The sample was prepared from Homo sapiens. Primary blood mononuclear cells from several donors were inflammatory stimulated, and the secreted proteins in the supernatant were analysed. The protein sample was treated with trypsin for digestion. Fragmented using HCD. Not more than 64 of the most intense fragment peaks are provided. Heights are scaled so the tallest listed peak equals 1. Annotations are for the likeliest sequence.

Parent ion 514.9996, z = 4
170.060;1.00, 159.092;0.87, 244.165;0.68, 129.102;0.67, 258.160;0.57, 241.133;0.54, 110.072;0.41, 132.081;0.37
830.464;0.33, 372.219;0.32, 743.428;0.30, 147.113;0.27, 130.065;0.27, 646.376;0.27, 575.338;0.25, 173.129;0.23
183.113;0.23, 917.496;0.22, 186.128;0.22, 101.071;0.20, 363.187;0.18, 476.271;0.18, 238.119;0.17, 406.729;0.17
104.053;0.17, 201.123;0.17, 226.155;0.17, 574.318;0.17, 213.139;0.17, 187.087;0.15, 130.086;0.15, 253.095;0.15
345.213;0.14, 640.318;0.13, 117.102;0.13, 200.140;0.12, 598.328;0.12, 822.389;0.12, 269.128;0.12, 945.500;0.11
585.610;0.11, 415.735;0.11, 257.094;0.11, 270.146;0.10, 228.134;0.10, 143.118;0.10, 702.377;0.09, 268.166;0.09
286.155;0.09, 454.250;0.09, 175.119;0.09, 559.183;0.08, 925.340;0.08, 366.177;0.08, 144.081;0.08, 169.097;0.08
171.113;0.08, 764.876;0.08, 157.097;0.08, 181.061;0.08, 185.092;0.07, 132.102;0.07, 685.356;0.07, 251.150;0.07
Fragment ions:
147.11: y1 +K
244.17: y2 +P
345.21: y3 +T
574.32: y5 +TQ
702.38: y6 +Q
945.50: y8 +DK
598.33: y10 2+ +HL
764.88: y13 2+ +SMD
822.39: y14 2+ +D
286.16: b2 +WV
129.10: y1-H2O
130.09: y1-NH3
226.16: y2-H2O
228.13: y4-H2O 2+
685.36: y6-NH3
258.16: a2
366.18: DHL internal
101.07: imm. Q
104.05: imm. M
110.07: imm. H
159.09: imm. W
Putative peptide: WVQDSMDHLDKQTQTPK
Chance of being right: 99%
PTMs: none; Chemical formula: C88H137N25O30S; Backbone bonds with an ion: 10 of 16; From protein: C-C motif chemokine 2 (CCL2, P13500); Protein positions: 82-98; Observed mass: 2055.969 Da; Order taken from the database: W1-V2, S5-D7, H8-L9, D10-K11, T13-Q14